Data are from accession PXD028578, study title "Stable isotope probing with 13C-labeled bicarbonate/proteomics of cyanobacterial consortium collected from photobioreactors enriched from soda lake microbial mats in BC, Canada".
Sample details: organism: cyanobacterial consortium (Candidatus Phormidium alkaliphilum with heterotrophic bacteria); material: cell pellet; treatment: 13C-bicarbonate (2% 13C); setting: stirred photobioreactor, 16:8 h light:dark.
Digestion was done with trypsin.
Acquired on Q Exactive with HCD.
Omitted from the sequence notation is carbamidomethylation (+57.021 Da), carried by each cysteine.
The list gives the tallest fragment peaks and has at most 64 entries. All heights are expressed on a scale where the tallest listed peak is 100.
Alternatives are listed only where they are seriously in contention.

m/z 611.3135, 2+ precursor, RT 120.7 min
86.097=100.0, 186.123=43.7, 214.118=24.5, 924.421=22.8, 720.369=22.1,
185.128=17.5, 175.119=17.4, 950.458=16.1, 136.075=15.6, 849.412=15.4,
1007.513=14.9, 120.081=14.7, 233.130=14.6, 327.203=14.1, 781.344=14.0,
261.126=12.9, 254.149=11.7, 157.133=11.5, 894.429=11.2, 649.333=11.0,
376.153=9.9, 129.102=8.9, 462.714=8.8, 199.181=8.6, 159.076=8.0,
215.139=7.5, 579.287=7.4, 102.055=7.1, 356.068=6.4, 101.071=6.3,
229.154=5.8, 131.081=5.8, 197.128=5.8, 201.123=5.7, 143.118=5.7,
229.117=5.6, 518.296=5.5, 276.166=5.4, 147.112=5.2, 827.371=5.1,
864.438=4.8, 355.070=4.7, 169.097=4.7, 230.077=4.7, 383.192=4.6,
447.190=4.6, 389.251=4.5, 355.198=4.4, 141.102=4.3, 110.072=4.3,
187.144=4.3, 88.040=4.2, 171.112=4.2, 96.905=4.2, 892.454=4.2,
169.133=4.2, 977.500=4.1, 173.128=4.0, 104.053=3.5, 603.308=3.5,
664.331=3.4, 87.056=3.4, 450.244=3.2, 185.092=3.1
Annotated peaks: 175.119 (y1+ +R), 276.166 (y2+ +T), 389.251 (y3+ +L), 518.296 (y4+ +E), 649.333 (y5+ +M), 720.369 (y6+ +A), 849.412 (y7+ +E), 950.458 (y8+ +T), 159.076 (b2+ +AS), 254.149 (b3-H2O+), 355.198 (b4-H2O+), 131.081 (a2+), 86.097 (L/I immonium), 102.055 (E immonium), 104.053 (M immonium)
Shortlist:
* ASLTEAMELTR | 0.99
Calculated mass: 1220.6071 Da | Precursor error: +4.4 ppm | Cleavages seen: 9 of 10 | Observed mass: 1220.612 Da